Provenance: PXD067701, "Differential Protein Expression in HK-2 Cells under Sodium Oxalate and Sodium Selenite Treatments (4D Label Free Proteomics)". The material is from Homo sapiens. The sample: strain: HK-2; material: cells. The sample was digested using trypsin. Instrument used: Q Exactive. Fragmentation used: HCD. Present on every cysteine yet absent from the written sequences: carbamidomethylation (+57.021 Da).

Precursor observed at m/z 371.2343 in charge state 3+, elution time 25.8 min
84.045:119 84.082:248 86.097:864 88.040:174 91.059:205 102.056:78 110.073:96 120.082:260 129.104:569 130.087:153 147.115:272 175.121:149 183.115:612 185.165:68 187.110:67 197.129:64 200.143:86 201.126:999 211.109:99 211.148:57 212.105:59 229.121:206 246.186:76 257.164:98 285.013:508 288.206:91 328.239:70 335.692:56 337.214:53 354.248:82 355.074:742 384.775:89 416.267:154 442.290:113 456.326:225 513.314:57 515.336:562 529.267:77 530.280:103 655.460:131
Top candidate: EVDLAKPLVK (confidence 0.99)
Modifications: none
Molecular formula: C51H90N12O15
Monoisotopic mass: 1110.6649 Da
Precursor error: +14.6 ppm
Share of listed intensity explained: 50%
Bond coverage: 6 of 9
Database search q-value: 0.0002
Taxon: Homo sapiens
Precursor neutral mass: 1110.681 Da
Residues whose order the peaks leave open: E1-V2, A5-K6, P7-L8
Assignments: [(84.045, "Imm-E-H2O"), (84.082, "Imm-K-NH3"), (86.097, "Imm-L/I"), (88.040, "Imm-D"), (102.056, "a1"), (129.104, "y1-H2O"), (130.087, "y1-NH3"), (147.115, "y1"), (201.126, "a2"), (211.109, "b2-H2O"), (229.121, "b2"), (246.186, "y2"), (384.775, "y7^2"), (442.290, "y8^2"), (456.326, "y4"), (655.460, "y6")]